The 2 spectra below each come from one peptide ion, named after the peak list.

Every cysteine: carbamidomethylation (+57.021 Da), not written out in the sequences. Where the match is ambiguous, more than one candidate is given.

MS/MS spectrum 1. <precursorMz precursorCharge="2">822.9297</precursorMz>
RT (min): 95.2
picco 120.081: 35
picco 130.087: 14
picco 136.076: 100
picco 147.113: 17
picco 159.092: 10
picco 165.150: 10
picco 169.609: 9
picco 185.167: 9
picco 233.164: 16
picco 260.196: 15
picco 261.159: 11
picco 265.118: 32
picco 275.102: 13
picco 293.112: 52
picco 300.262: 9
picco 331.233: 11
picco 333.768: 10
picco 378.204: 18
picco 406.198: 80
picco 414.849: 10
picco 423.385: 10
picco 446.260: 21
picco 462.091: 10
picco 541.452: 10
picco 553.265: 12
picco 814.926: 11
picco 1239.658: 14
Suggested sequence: [+27.9949]-TYLFLQEYLDAIK
Conf.: good, 90%
Next best: none in contention
Identified fragments: {"Imm-F": 120.081, "y1-NH3": 130.087, "Imm-Y": 136.076, "y1": 147.113, "int. LF-CO": 233.164, "y2": 260.196, "int. LF": 261.159, "a2": 265.118, "b2-H2O": 275.102, "b2": 293.112, "y3": 331.233, "a3": 378.204, "b3": 406.198, "y4": 446.260, "b4": 553.265, "y10": 1239.658}

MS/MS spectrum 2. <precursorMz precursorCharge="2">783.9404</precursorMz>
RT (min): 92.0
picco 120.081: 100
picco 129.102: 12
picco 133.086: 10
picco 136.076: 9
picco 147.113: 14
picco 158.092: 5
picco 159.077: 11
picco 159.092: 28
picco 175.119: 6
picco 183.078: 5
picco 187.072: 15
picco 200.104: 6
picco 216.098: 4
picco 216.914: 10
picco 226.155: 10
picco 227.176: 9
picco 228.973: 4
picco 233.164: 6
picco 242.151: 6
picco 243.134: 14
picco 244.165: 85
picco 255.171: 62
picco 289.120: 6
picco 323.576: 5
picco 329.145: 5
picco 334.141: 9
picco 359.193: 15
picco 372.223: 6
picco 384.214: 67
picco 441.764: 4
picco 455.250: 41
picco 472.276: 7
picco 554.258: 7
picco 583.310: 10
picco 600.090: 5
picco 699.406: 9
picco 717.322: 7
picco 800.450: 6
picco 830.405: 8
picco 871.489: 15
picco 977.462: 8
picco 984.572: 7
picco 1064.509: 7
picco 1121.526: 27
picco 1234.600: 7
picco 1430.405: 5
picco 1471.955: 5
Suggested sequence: [+27.9949]-LLEAQIATGGIIDPK
Conf.: good, 90%
Next best: none in contention
Identified fragments: {"y1-H2O": 129.102, "y1": 147.113, "int. TG": 159.077, "int. AQ": 200.104, "int. TGG": 216.098, "y2-H2O": 226.155, "a2": 227.176, "int. QI": 242.151, "int. LE": 243.134, "y2": 244.165, "b2": 255.171, "int. EAQ": 329.145, "y3": 359.193, "b3": 384.214, "b4": 455.250, "y4": 472.276, "b5": 583.310, "y7": 699.406, "y8": 800.450, "y9": 871.489, "y10": 984.572}

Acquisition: Proteins were proteolysed with trypsin. Run on Q Exactive HF.